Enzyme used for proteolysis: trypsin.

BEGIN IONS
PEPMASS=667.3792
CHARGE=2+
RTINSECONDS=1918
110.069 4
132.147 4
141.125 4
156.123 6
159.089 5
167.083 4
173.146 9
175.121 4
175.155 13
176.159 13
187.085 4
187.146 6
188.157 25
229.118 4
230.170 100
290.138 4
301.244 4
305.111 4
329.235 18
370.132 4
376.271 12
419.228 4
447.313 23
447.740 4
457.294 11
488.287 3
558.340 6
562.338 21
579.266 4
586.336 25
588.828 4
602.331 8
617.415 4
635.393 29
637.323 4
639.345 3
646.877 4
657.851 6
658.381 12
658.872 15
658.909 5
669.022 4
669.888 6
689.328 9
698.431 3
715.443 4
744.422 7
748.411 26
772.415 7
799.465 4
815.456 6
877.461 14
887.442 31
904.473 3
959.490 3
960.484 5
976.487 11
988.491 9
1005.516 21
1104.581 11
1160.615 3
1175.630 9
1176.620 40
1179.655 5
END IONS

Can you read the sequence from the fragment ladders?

The precursor sits at m/z 667.3792 with charge 2+, so the neutral mass is 1332.744 Da.

From the C-terminus, the y series, with water plus one proton (19.018) as its origin:
y1 376.271: +357.253 = K(+229.16)
y2 447.313: +71.042 = A
y3 562.338: +115.025 = D
y4 748.411: +186.073 = W
y5 877.461: +129.050 = E
y6 1005.516: +128.055 = Q
Final y -> MH+: 328.24 = V with the terminal +229.16

We read the b series from the N-terminus, starting from a proton (1.007):
b1 329.235: +328.228 = V with the terminal +229.16
b2 457.294: +128.059 = Q
b3 586.336: +129.042 = E
b4 772.415: +186.079 = W
b5 887.442: +115.027 = D
Difference between MH+ less water and the last b ion: 428.30 = maybe A + K(+229.16); order not shown

The matched sequence, (+229.16)-VQEWDAK(+229.16), has a theoretical mass of 1332.744 Da.

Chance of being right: 99%
Marked peaks: 159.089 immonium W; 230.170 cleaved tag; 301.244 a1; 329.235 b1; 376.271 y1; 447.313 y2; 457.294 b2; 558.340 a3; 562.338 y3; 586.336 b3; 658.381 precursor-H2O++; 658.872 precursor-NH3++; 744.422 a4; 748.411 y4; 772.415 b4; 877.461 y5; 887.442 b5; 988.491 y6-NH3; 1005.516 y6